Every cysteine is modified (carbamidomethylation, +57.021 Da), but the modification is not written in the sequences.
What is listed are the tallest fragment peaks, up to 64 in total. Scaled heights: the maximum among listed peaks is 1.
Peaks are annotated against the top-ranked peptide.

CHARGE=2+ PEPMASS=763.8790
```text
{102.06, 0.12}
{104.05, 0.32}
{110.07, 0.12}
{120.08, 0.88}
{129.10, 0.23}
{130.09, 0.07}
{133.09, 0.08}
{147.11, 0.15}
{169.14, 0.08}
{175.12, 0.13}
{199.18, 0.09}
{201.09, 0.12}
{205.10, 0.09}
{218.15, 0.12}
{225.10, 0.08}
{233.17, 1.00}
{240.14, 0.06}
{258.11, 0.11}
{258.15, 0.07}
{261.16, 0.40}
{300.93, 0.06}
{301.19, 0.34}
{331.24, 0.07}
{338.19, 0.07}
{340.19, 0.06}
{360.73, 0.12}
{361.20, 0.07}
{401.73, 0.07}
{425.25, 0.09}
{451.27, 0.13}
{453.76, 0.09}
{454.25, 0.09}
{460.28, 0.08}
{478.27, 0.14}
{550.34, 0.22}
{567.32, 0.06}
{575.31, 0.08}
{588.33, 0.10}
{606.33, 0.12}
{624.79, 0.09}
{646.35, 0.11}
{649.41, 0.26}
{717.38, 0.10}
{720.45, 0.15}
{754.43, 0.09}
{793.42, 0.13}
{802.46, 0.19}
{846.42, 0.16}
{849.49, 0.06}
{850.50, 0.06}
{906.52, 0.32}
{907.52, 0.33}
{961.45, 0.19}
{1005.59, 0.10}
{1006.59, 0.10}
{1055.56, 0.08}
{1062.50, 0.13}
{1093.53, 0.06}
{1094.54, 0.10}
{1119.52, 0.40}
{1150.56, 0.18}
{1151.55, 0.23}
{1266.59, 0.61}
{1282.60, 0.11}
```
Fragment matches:
175.12: y1
361.20: y2
588.33: y4
717.38: y5
846.42: y6
961.45: y7
1062.50: y8
1119.52: y9
1266.59: y10
261.16: b2
624.79: y10-H2O^2
233.17: a2
102.06: E immonium
120.08: F immonium
ID: FIFGTDEENLWR
How sure: 99%
Modifications: none
Error: +15.3 ppm
Cleavages seen: 9 of 11
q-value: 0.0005
Residues the ladder does not order: F1-I2, N9-L10
Apparently also in the isolation window: HSLIVVAEGVMGGNEFADELAK (3+, m/z 762.73): y1 147.11, y2 218.15, b2 225.10, y3 331.24, b3 338.19, b4 451.27, y4 460.28, b5 550.34, y5 575.31, y6 646.35, b6 649.41, b7 720.45, y7 793.42, b8 849.49, b9 906.52, y10 1093.53, y11 1150.56

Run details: Sample details: material: bacterial cells; medium: meat simulation medium; time: exponential growth phase. The digestion used trypsin. Acquired on Q Exactive HF-X with HCD.